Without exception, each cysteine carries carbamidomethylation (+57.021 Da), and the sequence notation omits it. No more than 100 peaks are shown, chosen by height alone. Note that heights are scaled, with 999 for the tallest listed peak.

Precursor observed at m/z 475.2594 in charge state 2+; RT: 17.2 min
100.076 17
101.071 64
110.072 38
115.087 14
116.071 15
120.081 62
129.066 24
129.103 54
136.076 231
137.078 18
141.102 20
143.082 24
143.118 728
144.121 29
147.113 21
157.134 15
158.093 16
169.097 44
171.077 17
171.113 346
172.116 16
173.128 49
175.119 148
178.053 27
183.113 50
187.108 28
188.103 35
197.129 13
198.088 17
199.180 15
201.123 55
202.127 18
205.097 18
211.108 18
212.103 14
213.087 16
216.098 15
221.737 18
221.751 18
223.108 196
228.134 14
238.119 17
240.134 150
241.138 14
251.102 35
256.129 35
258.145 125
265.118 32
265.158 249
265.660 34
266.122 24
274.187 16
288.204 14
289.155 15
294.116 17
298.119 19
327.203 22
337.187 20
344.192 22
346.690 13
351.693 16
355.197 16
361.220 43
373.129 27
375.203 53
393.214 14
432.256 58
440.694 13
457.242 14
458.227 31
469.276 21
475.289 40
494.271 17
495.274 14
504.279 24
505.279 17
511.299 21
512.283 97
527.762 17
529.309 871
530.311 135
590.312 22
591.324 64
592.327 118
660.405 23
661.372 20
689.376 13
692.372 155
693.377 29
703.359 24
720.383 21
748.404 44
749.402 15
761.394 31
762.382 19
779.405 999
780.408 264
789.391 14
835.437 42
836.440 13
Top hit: AVSYPASVR
ID confidence: very high
Precursor mass error: +1.4 ppm
Matched intensity: 76%
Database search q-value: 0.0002
From protein: Tenascin-X (TNXB, P22105)
Protein positions: 915-923
Species: Homo sapiens
Observed mass: 948.504 Da
Assigned peaks: 136.076 imm(Y); 137.078 imm(Y) isotope; 141.102 internal PA-CO; 143.118 a2; 144.121 a2 isotope; 158.093 y1-NH3; 169.097 internal PA; 171.113 b2; 172.116 b2 isotope; 175.119 y1; 187.108 internal VS; 223.108 internal SY-CO; 238.119 internal PAS-H2O; 240.134 b3-H2O; 241.138 b3-H2O isotope; 251.102 internal SY; 256.129 internal PAS; 258.145 b3; 265.158 y5²⁺; 265.660 y5²⁺ isotope; 274.187 y2; 344.192 y3-NH3; 346.690 y6²⁺; 355.197 internal PASV; 361.220 y3; 432.256 y4; 511.299 y5-H2O; 512.283 y5-NH3; 529.309 y5; 530.311 y5 isotope; 692.372 y6; 693.377 y6 isotope; 761.394 y7-H2O; 762.382 y7-NH3; 779.405 y7; 780.408 y7 isotope

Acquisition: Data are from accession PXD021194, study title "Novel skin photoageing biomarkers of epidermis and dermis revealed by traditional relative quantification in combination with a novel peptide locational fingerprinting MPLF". Source organism: Homo sapiens. The proteins were cleaved with trypsin. The experiment used Q Exactive as its mass spectrometer.